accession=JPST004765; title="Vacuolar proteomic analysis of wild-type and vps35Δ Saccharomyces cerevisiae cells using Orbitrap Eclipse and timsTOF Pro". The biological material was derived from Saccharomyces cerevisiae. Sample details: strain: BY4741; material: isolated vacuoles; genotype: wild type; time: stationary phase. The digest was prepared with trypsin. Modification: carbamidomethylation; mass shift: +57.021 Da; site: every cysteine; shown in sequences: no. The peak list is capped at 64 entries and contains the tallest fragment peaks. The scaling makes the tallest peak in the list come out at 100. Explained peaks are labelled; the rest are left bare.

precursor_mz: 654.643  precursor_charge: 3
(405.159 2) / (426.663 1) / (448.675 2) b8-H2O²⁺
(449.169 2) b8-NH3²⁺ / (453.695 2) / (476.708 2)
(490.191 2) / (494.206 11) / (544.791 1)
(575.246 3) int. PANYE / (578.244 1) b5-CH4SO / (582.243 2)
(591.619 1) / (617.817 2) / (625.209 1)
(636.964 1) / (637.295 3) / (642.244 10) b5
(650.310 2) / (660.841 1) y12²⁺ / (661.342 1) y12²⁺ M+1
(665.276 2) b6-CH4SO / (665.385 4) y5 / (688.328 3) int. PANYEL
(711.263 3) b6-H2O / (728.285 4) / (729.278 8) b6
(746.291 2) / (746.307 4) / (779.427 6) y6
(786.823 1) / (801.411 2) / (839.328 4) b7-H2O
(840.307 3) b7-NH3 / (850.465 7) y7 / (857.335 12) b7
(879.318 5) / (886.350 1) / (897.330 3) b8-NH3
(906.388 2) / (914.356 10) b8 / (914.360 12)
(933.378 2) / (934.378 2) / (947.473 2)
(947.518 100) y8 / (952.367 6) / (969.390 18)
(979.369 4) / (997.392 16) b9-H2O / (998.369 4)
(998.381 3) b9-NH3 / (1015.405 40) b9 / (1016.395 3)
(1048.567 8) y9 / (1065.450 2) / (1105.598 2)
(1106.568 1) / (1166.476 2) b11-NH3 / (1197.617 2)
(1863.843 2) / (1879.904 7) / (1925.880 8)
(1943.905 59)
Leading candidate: NGHWM[Oxidation]SQGTPANYELIK
Confidence: almost certain, 98%
Modified residues: oxidation on M5
Calculated monoisotopic mass: 1960.9101 Da
Matched intensity: 57%
Backbone bonds with an ion: 8 of 16
Species: Saccharomyces cerevisiae